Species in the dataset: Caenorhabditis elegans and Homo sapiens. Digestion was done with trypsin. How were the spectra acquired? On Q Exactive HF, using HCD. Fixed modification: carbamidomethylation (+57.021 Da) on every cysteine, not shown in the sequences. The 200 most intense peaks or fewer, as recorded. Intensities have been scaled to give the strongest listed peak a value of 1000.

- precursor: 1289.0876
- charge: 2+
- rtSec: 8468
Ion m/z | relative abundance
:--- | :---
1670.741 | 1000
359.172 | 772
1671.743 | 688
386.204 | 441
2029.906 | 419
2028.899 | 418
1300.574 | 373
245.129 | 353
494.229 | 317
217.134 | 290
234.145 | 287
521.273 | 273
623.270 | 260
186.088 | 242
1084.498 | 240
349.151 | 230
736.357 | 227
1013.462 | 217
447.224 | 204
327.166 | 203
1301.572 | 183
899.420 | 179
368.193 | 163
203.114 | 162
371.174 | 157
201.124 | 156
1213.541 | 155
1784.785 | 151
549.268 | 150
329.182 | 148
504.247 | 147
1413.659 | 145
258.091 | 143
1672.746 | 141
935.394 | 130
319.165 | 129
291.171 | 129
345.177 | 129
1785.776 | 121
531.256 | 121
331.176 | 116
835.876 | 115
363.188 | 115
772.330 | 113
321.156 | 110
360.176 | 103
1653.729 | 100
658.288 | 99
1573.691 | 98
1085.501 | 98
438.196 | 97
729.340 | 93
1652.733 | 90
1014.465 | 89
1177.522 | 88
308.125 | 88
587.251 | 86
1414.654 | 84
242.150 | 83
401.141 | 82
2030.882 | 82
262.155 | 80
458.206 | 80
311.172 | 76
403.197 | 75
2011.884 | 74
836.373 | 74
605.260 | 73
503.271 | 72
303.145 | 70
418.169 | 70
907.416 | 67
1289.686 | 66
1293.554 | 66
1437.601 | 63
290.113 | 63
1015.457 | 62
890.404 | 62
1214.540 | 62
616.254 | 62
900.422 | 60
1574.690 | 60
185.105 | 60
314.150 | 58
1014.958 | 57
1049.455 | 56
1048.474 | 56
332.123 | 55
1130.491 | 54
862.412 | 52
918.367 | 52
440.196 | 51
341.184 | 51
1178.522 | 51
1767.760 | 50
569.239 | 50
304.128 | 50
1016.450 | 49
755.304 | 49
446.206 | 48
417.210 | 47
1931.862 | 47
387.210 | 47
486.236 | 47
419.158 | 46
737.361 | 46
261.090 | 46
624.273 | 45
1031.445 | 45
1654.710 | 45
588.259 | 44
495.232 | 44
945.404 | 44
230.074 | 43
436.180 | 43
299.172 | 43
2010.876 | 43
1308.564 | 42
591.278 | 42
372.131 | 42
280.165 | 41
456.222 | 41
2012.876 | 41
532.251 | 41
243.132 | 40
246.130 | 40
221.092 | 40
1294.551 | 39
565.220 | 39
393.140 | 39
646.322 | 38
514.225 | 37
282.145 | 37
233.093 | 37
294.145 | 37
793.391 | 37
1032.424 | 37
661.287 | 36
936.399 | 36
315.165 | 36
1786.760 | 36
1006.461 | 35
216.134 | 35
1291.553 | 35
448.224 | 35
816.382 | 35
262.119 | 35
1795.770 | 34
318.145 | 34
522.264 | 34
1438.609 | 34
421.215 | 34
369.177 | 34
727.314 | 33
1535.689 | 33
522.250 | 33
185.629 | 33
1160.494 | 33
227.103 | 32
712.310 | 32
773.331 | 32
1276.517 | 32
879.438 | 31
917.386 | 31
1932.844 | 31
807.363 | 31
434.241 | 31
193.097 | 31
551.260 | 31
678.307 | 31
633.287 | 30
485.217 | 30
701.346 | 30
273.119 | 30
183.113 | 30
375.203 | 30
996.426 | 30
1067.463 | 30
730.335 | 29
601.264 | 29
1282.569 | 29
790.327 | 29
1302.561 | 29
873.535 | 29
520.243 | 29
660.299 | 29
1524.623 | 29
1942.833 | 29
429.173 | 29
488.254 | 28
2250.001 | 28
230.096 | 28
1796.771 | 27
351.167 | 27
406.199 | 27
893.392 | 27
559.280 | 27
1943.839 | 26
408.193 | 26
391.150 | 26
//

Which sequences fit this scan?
{"SLQGYPFNPCLSEANYLEMESK": "99%"}

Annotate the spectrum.
y(2) +SK (234.145), y(3) +E (363.188), y(4) +M (494.229), y(5) +E (623.270), y(6) +L (736.357), y(7) +Y (899.420), y(8) +N (1013.462), y(9) +A (1084.498), y(10) +E (1213.541), y(11) +S (1300.574), y(12) +L (1413.659), y(13) +C (1573.691), y(14) +P (1670.741), y(14)++ (835.876), y(15) +N (1784.785), y(16) +F (1931.862), y(17) +P (2028.899), b(2) +SL (201.124), b(3) +Q (329.182), b(4) +G (386.204), b(5) +Y (549.268), b(6) +P (646.322), b(7) +F (793.391), y(2)-H2O (216.134), y(3)-H2O (345.177), y(5)-H2O (605.260), y(11)-H2O (1282.569), y(14)-H2O (1652.733), y(14)-NH3 (1653.729), y(15)-NH3 (1767.760), y(17)-NH3 (2011.884), b(2)-H2O (183.113), b(3)-H2O (311.172), b(4)-H2O (368.193), b(4)-NH3 (369.177), b(5)-H2O (531.256), b(8)-NH3 (890.404), a(5) (521.273), internal QG (186.088), internal GY-CO (193.097), internal PF-CO (217.134), internal GY (221.092), internal PC-CO (230.096), internal EM-CO (233.093), internal LQ (242.150), internal LE (243.132), internal PF (245.129), internal PC (258.091), internal EM (261.090), internal FN (262.119), internal LQG (299.172), internal GYP (318.145), internal QGY (349.151), internal PFN (359.172), internal PCL (371.174), internal NPC (372.131), internal YLE (406.199), internal YPF (408.193), internal QGYP (446.206), internal PFNP (456.222), internal PCLS (458.206), internal NPCL (485.217), internal NYLE (520.243), internal PCLSE (587.251), internal PFNPC (616.254), internal PCLSEA (658.288), internal PFNPCL (729.340), internal PF isotope (246.130), internal PFN isotope (360.176), b(4) isotope (387.210), y(4) isotope (495.232), internal PCLSE isotope (588.259), y(5) isotope (624.273), y(6) isotope (737.361), y(14)++ isotope (836.373), y(7) isotope (900.422), y(8) isotope (1014.465), y(9) isotope (1085.501), y(10) isotope (1214.540), y(11) isotope (1301.572), y(12) isotope (1414.654), y(13) isotope (1574.690), y(14) isotope (1671.743), y(14) 2nd isotope (1672.746), y(15) isotope (1785.776), y(17)-NH3 isotope (2012.876), y(17) isotope (2029.906)

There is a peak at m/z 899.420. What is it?
Peak at m/z 899.420, assigned y(7): the last 7 residues (YLEMESK), charge 1+.

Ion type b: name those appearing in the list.
b2, b3, b4, b5, b6 and b7.

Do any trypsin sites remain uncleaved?
There are none.